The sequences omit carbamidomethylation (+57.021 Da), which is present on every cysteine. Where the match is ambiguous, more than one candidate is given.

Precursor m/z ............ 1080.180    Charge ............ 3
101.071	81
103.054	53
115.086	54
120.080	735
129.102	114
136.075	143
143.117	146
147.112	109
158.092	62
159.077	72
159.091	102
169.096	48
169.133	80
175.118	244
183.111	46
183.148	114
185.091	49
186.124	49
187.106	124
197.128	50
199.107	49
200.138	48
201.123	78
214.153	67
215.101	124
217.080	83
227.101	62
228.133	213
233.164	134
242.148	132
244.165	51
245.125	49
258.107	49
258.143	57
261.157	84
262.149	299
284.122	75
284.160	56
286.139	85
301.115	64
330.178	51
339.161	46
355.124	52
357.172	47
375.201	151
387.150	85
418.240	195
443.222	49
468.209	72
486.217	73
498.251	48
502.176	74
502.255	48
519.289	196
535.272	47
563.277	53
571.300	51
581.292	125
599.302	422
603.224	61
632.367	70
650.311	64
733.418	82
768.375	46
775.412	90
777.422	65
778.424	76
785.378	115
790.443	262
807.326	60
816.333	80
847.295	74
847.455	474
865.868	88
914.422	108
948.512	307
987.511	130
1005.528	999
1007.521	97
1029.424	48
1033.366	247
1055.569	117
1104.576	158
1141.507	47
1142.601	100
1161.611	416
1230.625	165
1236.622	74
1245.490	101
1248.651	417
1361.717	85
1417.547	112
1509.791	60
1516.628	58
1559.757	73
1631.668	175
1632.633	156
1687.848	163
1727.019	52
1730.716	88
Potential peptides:
- TTGPEIWEDTDGDVDVFISGVGTGGTLTGVSR, 0.99
PTMs: none
Elemental formula: C139H216N36O53
Intensity explained: 65%
Bonds covered: 23 of 31
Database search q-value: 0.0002
Measured neutral mass: 3237.518 Da
Fragment assignments:
- 120.080: immonium F
- 158.092: y1-NH3
- 159.077: int(TG)
- 159.091: immonium W
- 169.096: int(VS-H2O)
- 175.118: y1
- 183.111: int(IS-H2O)
- 185.091: b2-H2O
- 187.106: int(VS)
- 199.107: int(PE-CO)
- 201.123: int(IS)
- 215.101: int(DV)
- 217.080: int(DT)
- 227.101: int(PE)
- 233.164: int(FI-CO)
- 245.125: y2-NH3
- 258.143: int(ISG)
- 261.157: int(FI)
- 262.149: y2
- 284.122: int(GPE)
- 339.161: b4-H2O
- 357.172: b4
- 387.150: int(DGDV)
- 418.240: y4
- 468.209: b5-H2O
- 486.217: b5
- 502.255: y5-NH3
- 519.289: y5
- 581.292: b6-H2O
- 599.302: b6
- 632.367: y6
- 733.418: y7
- 785.378: b7
- 790.443: y8
- 847.455: y9
- 914.422: b8
- 948.512: y10
- 987.511: y11-H2O
- 1005.528: y11
- 1104.576: y12
- 1161.611: y13
- 1230.625: y14-H2O
- 1248.651: y14
- 1361.717: y15
- 1417.547: b13
- 1516.628: b14
- 1631.668: b15
- 1730.716: b16

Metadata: The peptides result from digestion with trypsin. Instrument: Q Exactive HF, HCD.